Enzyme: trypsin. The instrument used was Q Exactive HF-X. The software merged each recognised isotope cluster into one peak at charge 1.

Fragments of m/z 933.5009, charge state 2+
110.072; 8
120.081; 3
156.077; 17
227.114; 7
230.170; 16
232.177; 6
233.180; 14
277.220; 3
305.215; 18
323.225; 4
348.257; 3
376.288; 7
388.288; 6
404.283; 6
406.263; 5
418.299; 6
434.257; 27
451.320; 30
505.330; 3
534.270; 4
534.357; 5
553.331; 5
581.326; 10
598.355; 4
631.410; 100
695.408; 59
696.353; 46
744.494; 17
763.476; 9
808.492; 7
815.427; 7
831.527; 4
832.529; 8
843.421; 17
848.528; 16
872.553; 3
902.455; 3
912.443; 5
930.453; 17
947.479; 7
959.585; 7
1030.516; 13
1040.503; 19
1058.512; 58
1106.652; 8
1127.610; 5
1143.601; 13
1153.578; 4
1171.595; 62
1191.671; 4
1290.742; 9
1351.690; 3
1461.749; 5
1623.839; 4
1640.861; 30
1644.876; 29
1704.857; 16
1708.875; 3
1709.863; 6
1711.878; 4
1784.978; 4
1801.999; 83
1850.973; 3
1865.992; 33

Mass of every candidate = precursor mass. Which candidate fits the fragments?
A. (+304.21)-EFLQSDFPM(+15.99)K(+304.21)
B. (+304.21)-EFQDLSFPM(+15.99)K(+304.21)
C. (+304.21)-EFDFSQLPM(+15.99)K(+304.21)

C

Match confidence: high
Interpreted peaks:
y3-CH4SO 631.410
b7 1171.595
y3 695.408
b6 1058.512
b3 696.353
parent 1865.992
y1 451.320
b1 434.257
b6-H2O 1040.503
intact tag 305.215
b4 843.421
y4-CH4SO 744.494
b5 930.453
a7 1143.601
a6 1030.516
b2 581.326
y7-CH4SO 1106.652
y4 808.492
y6-CH4SO 959.585
a4 815.427
a2 553.331
a1 406.263
b5-H2O 912.443
y2-CH4SO 534.357
b7-H2O 1153.578
y2 598.355
y5-CH4SO 872.553
b9-CH4SO 1351.690
immonium F 120.081
a5 902.455